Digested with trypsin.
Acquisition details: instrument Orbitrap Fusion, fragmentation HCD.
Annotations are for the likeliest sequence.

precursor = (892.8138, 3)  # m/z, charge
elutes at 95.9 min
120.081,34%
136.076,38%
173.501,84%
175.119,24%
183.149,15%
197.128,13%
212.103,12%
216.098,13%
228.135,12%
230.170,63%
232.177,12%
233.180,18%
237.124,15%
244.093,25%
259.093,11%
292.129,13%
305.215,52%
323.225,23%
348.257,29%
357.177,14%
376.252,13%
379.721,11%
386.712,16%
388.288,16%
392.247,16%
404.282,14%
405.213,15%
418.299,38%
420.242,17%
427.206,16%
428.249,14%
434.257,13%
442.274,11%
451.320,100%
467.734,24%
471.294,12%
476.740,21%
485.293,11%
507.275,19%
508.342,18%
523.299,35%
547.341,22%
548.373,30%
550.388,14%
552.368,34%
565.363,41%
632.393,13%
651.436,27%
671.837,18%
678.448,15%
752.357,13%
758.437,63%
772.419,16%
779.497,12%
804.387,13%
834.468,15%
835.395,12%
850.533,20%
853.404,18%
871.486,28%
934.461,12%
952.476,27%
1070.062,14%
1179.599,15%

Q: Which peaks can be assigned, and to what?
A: y1 451.320, whole tag 305.215, Y immonium 136.076, y2 552.368, F immonium 120.081, b6 952.476, y3 651.436, y5 850.533, b2 507.275, b5 853.404, b1 392.247, b8 1179.599, internal-NTVL 428.249, b4 752.357, y4 779.497, b5-H2O 835.395, b6-H2O 934.461, y6-H2O^2 485.293

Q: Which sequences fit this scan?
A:
- (tmtpro)-SDMNTVLNYIFSHAQVTK(tmtpro) - 0.99

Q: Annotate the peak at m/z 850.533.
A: That peak, m/z 850.533, is y5: the last 5 residues (AQVTK), charge 1+.

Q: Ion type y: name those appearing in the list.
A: y1, y2, y3, y4 and y5.

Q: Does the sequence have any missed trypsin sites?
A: Zero missed sites.

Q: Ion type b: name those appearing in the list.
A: b1, b2, b4, b5, b6 and b8.